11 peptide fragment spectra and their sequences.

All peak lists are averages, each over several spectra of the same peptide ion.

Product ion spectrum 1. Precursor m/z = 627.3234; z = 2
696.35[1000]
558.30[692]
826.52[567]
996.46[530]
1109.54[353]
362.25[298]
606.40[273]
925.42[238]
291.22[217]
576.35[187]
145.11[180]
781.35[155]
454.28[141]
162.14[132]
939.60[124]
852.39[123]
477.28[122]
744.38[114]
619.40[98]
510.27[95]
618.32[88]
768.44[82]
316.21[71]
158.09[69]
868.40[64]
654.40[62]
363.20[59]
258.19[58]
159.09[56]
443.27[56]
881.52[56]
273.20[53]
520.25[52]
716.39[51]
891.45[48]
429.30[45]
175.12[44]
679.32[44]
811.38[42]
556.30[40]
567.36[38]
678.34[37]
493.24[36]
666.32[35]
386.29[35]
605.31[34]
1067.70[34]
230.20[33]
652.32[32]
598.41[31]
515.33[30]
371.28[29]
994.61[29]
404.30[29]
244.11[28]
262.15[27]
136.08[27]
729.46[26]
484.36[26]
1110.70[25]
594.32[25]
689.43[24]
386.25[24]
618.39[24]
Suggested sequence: [+144.1021]-LAGGDWFTSR
Match confidence: firm, 99%
Assignments:
145.11,tag ion
158.09,y1-NH3
159.09,Imm-W
175.12,y1
230.20,a1
258.19,b1
262.15,y2
363.20,y3
386.25,b3
443.27,b4
493.24,y4-NH3
510.27,y4
558.30,b5
618.32,prec-H2O^2
678.34,y5-H2O
679.32,y5-NH3
696.35,y5
716.39,a6
744.38,b6
811.38,y6
868.40,y7
891.45,b7
925.42,y8
996.46,y9

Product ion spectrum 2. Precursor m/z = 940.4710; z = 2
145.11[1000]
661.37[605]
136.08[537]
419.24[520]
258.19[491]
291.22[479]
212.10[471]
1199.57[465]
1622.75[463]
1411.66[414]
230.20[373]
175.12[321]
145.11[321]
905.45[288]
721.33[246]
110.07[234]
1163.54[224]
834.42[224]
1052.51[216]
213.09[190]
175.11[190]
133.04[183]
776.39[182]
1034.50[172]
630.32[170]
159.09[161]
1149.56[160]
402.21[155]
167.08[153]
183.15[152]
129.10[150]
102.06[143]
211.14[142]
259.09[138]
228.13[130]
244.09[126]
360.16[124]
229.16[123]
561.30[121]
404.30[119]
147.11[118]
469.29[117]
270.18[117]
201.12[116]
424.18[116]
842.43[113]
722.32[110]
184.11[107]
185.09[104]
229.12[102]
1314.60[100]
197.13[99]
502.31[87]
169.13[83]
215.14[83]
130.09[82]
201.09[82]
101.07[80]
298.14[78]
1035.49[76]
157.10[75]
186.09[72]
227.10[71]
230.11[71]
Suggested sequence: [+144.1021]-IPNPDFFEDLEPFR
Match confidence: firm, 99%
Assignments:
102.06,Imm-E
145.11,tag ion
175.12,y1
230.20,a1
258.19,b1
360.16,internal-PDF
402.21,y3-NH3
419.24,y3
424.18,internal-FFE
469.29,b3
661.37,y5
776.39,y6
905.45,y7
1034.50,y8-H2O
1035.49,y8-NH3
1052.51,y8
1199.57,y9
1314.60,y10
1411.66,y11
1622.75,y13

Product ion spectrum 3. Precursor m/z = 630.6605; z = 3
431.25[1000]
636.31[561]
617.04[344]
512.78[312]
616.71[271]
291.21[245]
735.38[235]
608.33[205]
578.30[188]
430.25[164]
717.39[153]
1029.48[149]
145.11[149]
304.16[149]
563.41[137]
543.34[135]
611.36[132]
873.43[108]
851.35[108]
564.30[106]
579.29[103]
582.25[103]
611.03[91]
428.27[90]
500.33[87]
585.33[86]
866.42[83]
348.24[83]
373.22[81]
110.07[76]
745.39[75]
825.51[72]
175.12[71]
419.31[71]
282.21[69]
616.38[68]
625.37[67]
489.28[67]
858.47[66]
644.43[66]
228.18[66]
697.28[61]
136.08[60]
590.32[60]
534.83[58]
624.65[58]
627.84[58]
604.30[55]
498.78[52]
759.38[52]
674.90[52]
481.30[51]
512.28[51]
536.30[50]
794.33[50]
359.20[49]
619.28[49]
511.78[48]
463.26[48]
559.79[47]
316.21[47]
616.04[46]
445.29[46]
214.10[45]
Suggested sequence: [+144.1021]-IDK[+144.1021]TDYMVGSYGPR
Match confidence: firm, 99%
Assignments:
136.08,Imm-Y
145.11,tag ion
175.12,y1
373.22,b2
431.25,b5^2
489.28,internal-DK[+144.1021]T
512.78,b6^2
578.30,b7^2
579.29,y5
604.30,internal-DK[+144.1021]TD
619.28,y6-NH3
624.65,prec-H2O^3
627.84,b8^2
636.31,y6
735.38,y7
759.38,y12^2
866.42,y8
1029.48,y9

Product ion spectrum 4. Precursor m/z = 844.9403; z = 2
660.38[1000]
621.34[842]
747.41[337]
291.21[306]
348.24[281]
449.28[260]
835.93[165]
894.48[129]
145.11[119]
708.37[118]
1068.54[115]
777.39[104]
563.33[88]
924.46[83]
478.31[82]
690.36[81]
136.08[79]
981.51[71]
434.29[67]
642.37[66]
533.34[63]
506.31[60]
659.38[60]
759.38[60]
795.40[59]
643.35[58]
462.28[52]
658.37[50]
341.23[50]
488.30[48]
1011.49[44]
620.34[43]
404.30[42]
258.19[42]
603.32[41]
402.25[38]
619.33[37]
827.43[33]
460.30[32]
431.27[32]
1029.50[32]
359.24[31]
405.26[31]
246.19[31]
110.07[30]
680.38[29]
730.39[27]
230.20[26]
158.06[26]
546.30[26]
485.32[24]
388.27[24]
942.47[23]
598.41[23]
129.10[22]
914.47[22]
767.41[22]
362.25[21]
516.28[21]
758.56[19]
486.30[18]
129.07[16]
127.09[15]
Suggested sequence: [+144.1021]-LTFDSSFSPNTGK[+144.1021]
Match confidence: firm, 99%
Assignments:
145.11,tag ion
230.20,a1
258.19,b1
291.21,y1
341.23,b2-H2O
348.24,y2
359.24,b2
431.27,y3-H2O
449.28,y3
478.31,a3
488.30,b3-H2O
506.31,b3
546.30,y4-NH3
563.33,y4
603.32,b4-H2O
621.34,b4
642.37,y5-H2O
643.35,y5-NH3
660.38,y5
680.38,a5
690.36,b5-H2O
708.37,b5
730.39,y6-NH3
747.41,y6
767.41,a6
777.39,b6-H2O
795.40,b6
835.93,prec-H2O^2
894.48,y7
914.47,a7
924.46,b7-H2O
942.47,b7
981.51,y8
1011.49,b8-H2O
1029.50,b8
1068.54,y9

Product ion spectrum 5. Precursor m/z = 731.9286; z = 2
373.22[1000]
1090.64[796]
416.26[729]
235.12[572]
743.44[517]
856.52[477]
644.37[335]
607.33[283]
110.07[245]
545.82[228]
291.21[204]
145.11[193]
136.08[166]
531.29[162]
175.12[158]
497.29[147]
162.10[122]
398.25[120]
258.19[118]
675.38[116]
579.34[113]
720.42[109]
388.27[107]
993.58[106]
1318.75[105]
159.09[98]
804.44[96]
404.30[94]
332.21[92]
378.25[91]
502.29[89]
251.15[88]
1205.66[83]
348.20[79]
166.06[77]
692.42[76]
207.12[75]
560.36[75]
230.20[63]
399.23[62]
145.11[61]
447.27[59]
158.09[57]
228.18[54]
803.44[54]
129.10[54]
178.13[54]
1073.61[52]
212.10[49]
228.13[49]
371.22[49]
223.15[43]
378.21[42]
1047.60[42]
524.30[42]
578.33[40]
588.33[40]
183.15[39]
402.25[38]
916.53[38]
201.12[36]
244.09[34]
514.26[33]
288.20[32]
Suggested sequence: [+144.1021]-LDPHLVLDQLR
Match confidence: firm, 99%
Assignments:
110.07,Imm-H
145.11,tag ion
158.09,y1-NH3
175.12,y1
207.12,internal-PH-CO
223.15,internal-HL-CO
230.20,a1
235.12,internal-PH
244.09,internal-DQ
251.15,internal-HL
258.19,b1
288.20,y2
348.20,internal-PHL
373.22,b2
398.25,y3-H2O
399.23,y3-NH3
416.26,y3
447.27,internal-PHLV
497.29,y8^2
514.26,y4-NH3
524.30,b8^2
531.29,y4
545.82,y9^2
560.36,internal-PHLVL
579.34,a4
588.33,b9^2
607.33,b4
644.37,y5
675.38,internal-PHLVLD
692.42,a5
720.42,b5
743.44,y6
856.52,y7
993.58,y8
1047.60,b8
1073.61,y9-NH3
1090.64,y9
1205.66,y10

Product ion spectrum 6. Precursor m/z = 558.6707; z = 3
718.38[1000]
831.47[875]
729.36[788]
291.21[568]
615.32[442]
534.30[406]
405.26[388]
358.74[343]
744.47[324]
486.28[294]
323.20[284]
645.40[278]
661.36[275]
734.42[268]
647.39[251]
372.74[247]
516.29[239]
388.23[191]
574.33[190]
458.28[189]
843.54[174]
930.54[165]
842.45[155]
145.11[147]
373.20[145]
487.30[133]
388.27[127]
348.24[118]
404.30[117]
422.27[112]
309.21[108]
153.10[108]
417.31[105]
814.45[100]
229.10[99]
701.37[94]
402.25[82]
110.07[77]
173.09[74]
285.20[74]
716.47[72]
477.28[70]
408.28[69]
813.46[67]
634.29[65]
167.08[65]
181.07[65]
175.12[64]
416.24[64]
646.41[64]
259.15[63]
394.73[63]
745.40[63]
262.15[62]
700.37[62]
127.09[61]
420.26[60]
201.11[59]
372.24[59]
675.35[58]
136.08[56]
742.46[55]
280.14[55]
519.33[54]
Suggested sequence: [+144.1021]-K[+144.1021]PMVVLGSSALQR
Match confidence: firm, 99%
Assignments:
145.11,tag ion
175.12,y1
323.20,b3^2
372.74,b4^2
416.24,y8^2
417.31,b1
422.27,b5^2
487.30,y4
574.33,y5
645.40,b3
646.41,b3 13C
661.36,y6
700.37,y7-H2O
716.47,a4
718.38,y7
744.47,b4
813.46,y8-H2O
814.45,y8-NH3
831.47,y8
843.54,b5
930.54,y9

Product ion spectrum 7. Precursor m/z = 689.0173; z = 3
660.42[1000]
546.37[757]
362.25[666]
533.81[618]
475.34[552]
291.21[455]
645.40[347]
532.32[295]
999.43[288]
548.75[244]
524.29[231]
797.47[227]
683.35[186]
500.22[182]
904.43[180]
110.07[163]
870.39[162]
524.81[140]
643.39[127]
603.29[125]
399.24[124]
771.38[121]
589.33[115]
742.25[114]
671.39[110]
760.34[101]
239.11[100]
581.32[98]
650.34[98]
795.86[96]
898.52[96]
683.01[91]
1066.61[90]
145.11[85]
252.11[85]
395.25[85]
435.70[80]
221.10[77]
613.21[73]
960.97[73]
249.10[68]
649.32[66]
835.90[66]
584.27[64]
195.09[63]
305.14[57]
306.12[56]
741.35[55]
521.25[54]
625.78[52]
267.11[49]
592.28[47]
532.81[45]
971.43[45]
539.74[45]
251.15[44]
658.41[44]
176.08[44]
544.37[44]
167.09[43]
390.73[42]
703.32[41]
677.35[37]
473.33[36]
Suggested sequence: [+144.1021]-IHEGC[+57.0215]EEPATHNALAK[+144.1021]
Match confidence: firm, 99%
Assignments:
110.07,Imm-H
145.11,tag ion
221.10,internal-TH-H2O
239.11,internal-TH
249.10,internal-HE-H2O
252.11,internal-HN
267.11,internal-HE
291.21,y1
362.25,y2
390.73,y6-NH3^2
395.25,b2
399.24,y6^2
435.70,b6^2
475.34,y3
500.22,b7^2
521.25,internal-PATHN
524.29,b3
524.81,y9-H2O^2
533.81,y9^2
539.74,b8-H2O^2
546.37,y4
548.75,b8^2
581.32,b4
584.27,b9^2
589.33,y10-H2O^2
592.28,internal-PATHNA
603.29,y15^3
625.78,b10-H2O^2
643.39,y5-NH3
660.42,y5
683.01,prec-H2O^3
683.35,prec-NH3^3
703.32,b11^2
741.35,b5
760.34,b12^2
771.38,y13^2
795.86,b13^2
797.47,y6
835.90,y14^2
870.39,b6
898.52,y7
904.43,y15^2
971.43,a7
999.43,b7
1066.61,y9

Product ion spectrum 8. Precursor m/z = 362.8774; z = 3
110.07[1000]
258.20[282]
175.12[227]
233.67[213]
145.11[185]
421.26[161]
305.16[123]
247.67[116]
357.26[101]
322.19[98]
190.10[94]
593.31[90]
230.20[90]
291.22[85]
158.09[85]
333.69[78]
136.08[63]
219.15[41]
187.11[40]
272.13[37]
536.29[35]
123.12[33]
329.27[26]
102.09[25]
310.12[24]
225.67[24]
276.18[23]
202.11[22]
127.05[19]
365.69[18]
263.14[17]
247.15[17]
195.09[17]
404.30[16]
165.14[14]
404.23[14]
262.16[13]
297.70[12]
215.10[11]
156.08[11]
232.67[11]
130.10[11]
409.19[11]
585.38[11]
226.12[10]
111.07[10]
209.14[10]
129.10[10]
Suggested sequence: [+144.1021]-LVHGDVFR
Match confidence: firm, 99%
Assignments:
110.07,Imm-H
145.11,tag ion
158.09,y1-NH3
175.12,y1
187.11,internal-DV-CO
195.09,internal-HG
215.10,internal-DV
219.15,internal-VF-CO
230.20,a1
247.15,internal-VF
247.67,b3^2
258.20,b1
272.13,internal-GDV
276.18,b4^2
305.16,y2-NH3
310.12,internal-HGD
322.19,y2
329.27,a2
333.69,b5^2
357.26,b2
365.69,y6^2
404.23,y3-NH3
409.19,internal-VHGD
421.26,y3
536.29,y4
593.31,y5

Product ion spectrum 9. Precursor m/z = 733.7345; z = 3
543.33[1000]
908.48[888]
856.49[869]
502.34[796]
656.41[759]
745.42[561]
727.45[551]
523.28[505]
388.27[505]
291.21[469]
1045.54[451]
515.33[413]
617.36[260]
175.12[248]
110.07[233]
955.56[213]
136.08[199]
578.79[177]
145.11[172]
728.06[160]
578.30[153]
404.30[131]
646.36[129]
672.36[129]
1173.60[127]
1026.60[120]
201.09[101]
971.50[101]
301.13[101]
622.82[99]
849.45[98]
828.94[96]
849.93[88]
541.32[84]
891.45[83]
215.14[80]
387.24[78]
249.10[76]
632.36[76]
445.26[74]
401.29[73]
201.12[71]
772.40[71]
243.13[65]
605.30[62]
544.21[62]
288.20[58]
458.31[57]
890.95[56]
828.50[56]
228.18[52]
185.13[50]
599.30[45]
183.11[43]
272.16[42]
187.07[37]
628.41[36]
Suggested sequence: [+144.1021]-LEGVLAEVAQHYQDTLIR
Match confidence: firm, 99%
Assignments:
110.07,Imm-H
136.08,Imm-Y
145.11,tag ion
175.12,y1
185.13,internal-LA
187.07,internal-EG
201.09,internal-AE
215.14,internal-TL
288.20,y2
301.13,internal-HY
387.24,b2
401.29,y3
502.34,y4
515.33,a4
523.28,y8^2
543.33,b4
544.21,internal-HYQD
578.30,y9-H2O^2
578.79,y9-NH3^2
617.36,y5
622.82,y10^2
628.41,a5
646.36,b11^2
656.41,b5
672.36,y11^2
727.45,b6
728.06,prec-NH3^3
745.42,y6
772.40,y13^2
828.50,a7
828.94,y14^2
856.49,b7
890.95,b15-H2O^2
891.45,y7-NH3
908.48,y7
955.56,b8
971.50,y17^2
1026.60,b9
1045.54,y8
1173.60,y9

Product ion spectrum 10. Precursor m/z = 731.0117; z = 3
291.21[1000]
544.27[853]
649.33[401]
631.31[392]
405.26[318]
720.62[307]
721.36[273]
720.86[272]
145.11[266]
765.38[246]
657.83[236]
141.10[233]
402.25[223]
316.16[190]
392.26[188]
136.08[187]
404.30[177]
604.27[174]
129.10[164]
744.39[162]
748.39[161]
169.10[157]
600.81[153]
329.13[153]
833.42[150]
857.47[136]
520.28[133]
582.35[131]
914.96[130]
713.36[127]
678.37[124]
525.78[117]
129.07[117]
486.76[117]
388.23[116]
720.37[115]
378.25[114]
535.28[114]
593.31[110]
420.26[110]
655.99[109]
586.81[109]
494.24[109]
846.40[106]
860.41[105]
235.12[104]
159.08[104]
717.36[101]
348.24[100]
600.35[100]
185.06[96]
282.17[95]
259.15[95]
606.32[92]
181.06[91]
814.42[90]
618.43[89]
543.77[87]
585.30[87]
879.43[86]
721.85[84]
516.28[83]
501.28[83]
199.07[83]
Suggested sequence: [+144.1021]-HPHDIIDDINSGAVEC[+57.0215]PAS
Match confidence: firm, 99%
Assignments:
145.11,tag ion
159.08,y2-H2O
282.17,b1
316.16,b4^2
329.13,internal-C[+57.0215]PA
486.76,b7^2
516.28,b3
544.27,b8^2
600.81,b9^2
631.31,b4
649.33,b10-NH3^2
657.83,b10^2
720.86,b12-H2O^2
721.36,b12-H2O^2 13C
721.85,b12-H2O^2 13C2
744.39,b5
765.38,b13^2
857.47,b6
879.43,b15^2

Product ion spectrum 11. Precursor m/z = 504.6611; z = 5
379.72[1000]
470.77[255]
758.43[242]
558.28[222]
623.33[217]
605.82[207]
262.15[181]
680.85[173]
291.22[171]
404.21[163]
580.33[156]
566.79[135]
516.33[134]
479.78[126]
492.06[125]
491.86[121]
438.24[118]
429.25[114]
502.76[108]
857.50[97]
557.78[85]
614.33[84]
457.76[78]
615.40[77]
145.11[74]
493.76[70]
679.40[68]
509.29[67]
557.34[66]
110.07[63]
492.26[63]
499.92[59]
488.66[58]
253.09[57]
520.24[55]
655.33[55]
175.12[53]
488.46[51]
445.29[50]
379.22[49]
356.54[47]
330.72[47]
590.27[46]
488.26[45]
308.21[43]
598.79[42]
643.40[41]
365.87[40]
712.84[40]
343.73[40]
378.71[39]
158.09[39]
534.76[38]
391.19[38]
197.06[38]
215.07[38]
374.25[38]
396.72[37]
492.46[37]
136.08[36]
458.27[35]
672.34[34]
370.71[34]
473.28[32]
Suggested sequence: [+144.1021]-LRGTADVTHDLQEM[+15.9949]K[+144.1021]EESR
Match confidence: firm, 99%
Assignments:
110.07,Imm-H
145.11,tag ion
158.09,y1-NH3
175.12,y1
253.09,internal-HD
262.15,y2
365.87,b9^3
370.71,b6-H2O^2
379.72,b6^2
391.19,y3
396.72,y5^2
404.21,b10^3
429.25,b7^2
470.77,b8-H2O^2
479.78,b8^2
491.86,prec-CH4SO^5
492.06,prec-CH4SO^5 13C
492.26,prec-CH4SO^5 13C2
492.46,prec-CH4SO^5 13C3
502.76,y7-CH4SO^2
520.24,y4
534.76,y7^2
566.79,y8-CH4SO^2
590.27,y8-NH3^2
598.79,y8^2
605.82,b10^2
615.40,a5
623.33,y9-CH4SO^2
643.40,b5
655.33,y9^2
680.85,y10-CH4SO^2
712.84,y10^2
758.43,b6
857.50,b7

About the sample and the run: The biological material was derived from Plasmodium falciparum. Which fragmentation method? HCD.